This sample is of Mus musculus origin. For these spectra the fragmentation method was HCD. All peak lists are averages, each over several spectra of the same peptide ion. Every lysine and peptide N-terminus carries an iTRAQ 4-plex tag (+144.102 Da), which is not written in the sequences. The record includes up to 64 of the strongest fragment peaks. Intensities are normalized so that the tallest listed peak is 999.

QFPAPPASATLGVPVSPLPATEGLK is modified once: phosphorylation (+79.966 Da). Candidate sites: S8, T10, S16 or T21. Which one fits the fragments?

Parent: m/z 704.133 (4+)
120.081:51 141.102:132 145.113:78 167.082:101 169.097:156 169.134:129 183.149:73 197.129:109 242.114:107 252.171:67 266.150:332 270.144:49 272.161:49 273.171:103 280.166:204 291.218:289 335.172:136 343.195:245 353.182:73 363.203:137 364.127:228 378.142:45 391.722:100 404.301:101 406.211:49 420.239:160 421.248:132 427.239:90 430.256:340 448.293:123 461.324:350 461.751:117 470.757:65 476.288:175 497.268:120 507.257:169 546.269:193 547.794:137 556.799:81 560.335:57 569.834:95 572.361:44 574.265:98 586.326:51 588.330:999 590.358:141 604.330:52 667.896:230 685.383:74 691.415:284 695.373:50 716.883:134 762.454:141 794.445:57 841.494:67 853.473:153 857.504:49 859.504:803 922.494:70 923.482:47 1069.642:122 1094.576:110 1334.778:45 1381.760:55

The site of modification is S16; the peptide is QFPAPPASATLGVPVS[+79.9663]PLPATEGLK. Modification at S16 explains y7^2+ at 430.256, y5 at 691.415 and y7 at 859.504; modification at T21 does not. The modification must be on S16, not on T10, to fit y12^2+ at 716.883 and b13 at 1381.760. Putting the modification on S16 matches y12^2+ at 716.883 and b13 at 1381.760; putting it on S8 does not.

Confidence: 0.98
Interpreted peaks: Imm-F 120.081; int(PA-CO) 141.102; cleaved tag 145.113; int(PA) 169.097; int(VP-CO) 169.134; int(VP) 197.129; int(PAP) 266.150; int(PAT) 270.144; int(TLG) 272.161; b1 273.171; y1 291.218; int(ATLG) 343.195; int(PPAS) 353.182; int(PAPP) 363.203; int(PVS[+79.9663]) 364.127; int(S[+79.9663]PL) 378.142; y2 404.301; b2 420.239; y7-H2O^2+ 421.248; y7^2+ 430.256; y3 461.324; a4 560.335; y10-H3PO4^2+ 569.834; y4-H2O 572.361; int(PVS[+79.9663]PL) 574.265; b4 588.330; y12-H3PO4^2+ 667.896; b5 685.383; y5 691.415; y12^2+ 716.883; y6 762.454; y7-H2O 841.494; b7 853.473; y7 859.504; b8-H2O 922.494; b8-NH3 923.482; y9 1069.642; b10-H2O 1094.576; y12-H3PO4 1334.778; b13 1381.760